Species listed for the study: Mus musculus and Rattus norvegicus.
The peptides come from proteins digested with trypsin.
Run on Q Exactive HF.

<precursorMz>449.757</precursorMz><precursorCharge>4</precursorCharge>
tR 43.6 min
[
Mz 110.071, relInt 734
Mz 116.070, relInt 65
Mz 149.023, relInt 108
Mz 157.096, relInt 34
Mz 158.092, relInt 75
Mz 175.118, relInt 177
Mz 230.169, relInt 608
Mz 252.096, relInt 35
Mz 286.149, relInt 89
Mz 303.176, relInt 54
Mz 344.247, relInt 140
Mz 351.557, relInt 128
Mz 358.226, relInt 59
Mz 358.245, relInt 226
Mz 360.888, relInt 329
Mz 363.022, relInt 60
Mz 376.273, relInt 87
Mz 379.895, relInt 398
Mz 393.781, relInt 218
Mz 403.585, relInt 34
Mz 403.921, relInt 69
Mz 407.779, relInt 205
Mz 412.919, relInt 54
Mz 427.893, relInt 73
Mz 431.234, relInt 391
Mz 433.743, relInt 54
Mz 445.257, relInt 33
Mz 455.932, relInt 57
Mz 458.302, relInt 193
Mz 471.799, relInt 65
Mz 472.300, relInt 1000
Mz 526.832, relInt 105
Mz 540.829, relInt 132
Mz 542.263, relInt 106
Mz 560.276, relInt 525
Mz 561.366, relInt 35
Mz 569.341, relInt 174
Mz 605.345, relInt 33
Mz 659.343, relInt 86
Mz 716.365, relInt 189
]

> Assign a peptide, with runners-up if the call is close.
(+229.16)-QK(+229.16)VEHGVEGAQR
Probability correct: 99%

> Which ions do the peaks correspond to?
immonium H = 110.071, int. GV = 157.096, y(1)-NH3+ = 158.092, y(1)+ = 175.118, whole tag = 230.169, y(2)-NH3+ = 286.149, y(2)+ = 303.176, b(1)+ = 358.226, b(2)++ = 358.245, b(5)+++ = 360.888, b(6)+++ = 379.895, b(3)++ = 407.779, b(7)+++ = 412.919, y(4)+ = 431.234, prec-H2O++++ = 445.257, b(8)+++ = 455.932, b(4)++ = 472.300, b(5)++ = 540.829, y(5)-H2O+ = 542.263, y(5)+ = 560.276, b(6)++ = 569.341, y(6)+ = 659.343, y(7)+ = 716.365

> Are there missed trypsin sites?
n = 1; after K2.

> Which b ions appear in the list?
b1, b2, b3, b4, b5, b6, b7 and b8.